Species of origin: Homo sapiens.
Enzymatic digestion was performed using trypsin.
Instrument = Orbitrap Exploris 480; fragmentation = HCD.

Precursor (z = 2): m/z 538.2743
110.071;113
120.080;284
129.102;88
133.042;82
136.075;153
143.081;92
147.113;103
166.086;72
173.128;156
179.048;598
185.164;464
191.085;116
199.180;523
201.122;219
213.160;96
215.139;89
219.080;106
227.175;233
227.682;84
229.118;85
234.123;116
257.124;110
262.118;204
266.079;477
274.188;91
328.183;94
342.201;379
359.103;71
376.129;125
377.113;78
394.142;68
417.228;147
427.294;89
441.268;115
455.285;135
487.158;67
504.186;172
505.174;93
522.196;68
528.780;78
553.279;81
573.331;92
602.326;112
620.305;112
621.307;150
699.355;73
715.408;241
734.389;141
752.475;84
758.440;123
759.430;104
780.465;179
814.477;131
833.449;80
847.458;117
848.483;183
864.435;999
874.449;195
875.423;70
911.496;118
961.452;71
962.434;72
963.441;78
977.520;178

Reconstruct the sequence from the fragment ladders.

The neutral mass of the precursor (m/z 538.2743, 2+) is 1074.534 Da.

y series, reading in from the C-terminus, initial value water plus a proton (19.018):
y1 179.048: +160.030 = C(+57.02)
y2 266.079: +87.031 = S
y3 394.142: +128.063 = Q
y4 522.196: +128.054 = Q
Delta mass, final y ion to intact peptide (MH+): 553.35 = a gap that this step does not resolve

b fragments, read from the N-terminus, starting with one proton (1.007):
b2 227.175: +226.168 = maybe L/I + L/I
b3 342.201: +115.026 = D
b4 455.285: +113.084 = L/I

Joining the ladders at b 455.285 and y 522.196: 99.07 = V

Partial sequence: [226.168 Da]DLVQQSC[Carbamidomethyl]. Mass does not tell L from I, so L stands for either.

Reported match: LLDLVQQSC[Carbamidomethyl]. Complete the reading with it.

LL accounts for the 226.168 gap (calc. 226.168).
The peptide's calculated mass is 1074.538 Da.

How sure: 99%
Peak assignments:
ion	m/z
immonium C(cam)	133.042
y1	179.048
a2	199.180
b2	227.175
y2	266.079
DLV internal	328.183
b3	342.201
y3-18	376.129
y3-17	377.113
y3	394.142
a4	427.294
LDLV internal	441.268
b4	455.285
y4-18	504.186
y4-17	505.174
y4	522.196